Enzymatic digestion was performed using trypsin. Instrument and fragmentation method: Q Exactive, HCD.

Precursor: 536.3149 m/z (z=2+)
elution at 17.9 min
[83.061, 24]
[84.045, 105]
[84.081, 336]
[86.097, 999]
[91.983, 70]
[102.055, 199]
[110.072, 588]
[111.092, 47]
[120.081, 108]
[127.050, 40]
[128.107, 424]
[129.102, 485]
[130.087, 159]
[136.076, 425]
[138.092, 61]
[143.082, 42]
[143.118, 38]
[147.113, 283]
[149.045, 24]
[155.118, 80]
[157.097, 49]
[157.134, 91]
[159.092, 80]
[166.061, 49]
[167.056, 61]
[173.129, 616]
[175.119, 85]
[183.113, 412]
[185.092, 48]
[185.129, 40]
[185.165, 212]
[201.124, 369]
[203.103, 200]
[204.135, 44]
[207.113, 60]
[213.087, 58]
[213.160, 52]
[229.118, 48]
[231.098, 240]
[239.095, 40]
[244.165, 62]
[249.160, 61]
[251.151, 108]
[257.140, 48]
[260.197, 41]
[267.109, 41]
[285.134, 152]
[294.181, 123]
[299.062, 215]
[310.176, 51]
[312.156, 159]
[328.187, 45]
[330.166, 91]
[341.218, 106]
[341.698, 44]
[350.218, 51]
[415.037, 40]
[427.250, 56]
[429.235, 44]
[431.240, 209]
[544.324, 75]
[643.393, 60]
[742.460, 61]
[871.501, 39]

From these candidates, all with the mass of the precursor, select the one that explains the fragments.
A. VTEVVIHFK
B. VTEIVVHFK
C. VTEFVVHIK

Choice A, VTEVVIHFK.

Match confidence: 99%
Marked peaks: 84.045 imm. E-H2O, 84.081 imm. K-NH3, 86.097 imm. L/I, 102.055 imm. E, 110.072 imm. H, 120.081 imm. F, 129.102 y1-H2O, 130.087 y1-NH3, 147.113 y1, 173.129 a2, 183.113 b2-H2O, 185.165 VI-CO internal, 201.124 b2, 203.103 TE-CO internal, 213.087 TE-H2O internal, 213.160 VI internal, 229.118 EV internal, 231.098 TE internal, 251.151 IH internal, 257.140 HF-CO internal, 285.134 HF internal, 294.181 y2, 310.176 EVV-H2O internal, 312.156 b3-H2O, 328.187 EVV internal, 330.166 b3, 350.218 VIH internal, 427.250 y7-H2O++, 429.235 b4, 431.240 y3, 544.324 y4, 643.393 y5, 742.460 y6, 871.501 y7